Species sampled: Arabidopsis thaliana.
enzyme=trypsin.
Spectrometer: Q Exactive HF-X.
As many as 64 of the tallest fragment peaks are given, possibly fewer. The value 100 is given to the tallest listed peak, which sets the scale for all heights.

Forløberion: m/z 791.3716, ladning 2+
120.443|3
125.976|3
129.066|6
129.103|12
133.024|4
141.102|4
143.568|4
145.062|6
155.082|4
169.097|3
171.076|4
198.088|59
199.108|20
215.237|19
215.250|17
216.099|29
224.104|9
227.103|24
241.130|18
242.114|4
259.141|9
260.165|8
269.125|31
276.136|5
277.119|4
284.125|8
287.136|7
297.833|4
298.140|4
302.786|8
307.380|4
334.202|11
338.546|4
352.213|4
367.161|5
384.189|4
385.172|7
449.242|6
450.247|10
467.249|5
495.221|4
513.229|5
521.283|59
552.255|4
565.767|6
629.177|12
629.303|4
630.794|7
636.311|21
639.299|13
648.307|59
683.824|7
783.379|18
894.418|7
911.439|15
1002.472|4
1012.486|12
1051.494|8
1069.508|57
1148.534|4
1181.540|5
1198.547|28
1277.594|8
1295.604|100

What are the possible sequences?
AGSAPEGTQFDARQF
Confidence in the match: 99%
Other candidates: nothing close

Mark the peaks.
450.247: y3
521.283: y4
636.311: y5
783.379: y6
911.439: y7
1012.486: y8
1069.508: y9
1198.547: y10
1295.604: y11
648.307: y11++
683.824: y12++
129.066: b2
216.099: b3
287.136: b4
384.189: b5
513.229: b6
276.136: y2-H2O
277.119: y2-NH3
894.418: y7-NH3
1051.494: y9-H2O
1277.594: y11-H2O
639.299: y11-H2O++
198.088: b3-H2O
269.125: b4-H2O
495.221: b6-H2O
259.141: a4
141.102: internal AP-CO
145.062: internal GS
169.097: internal AP
199.108: internal PE-CO
227.103: internal PE
284.125: internal PEG
298.140: internal APE
385.172: internal SAPE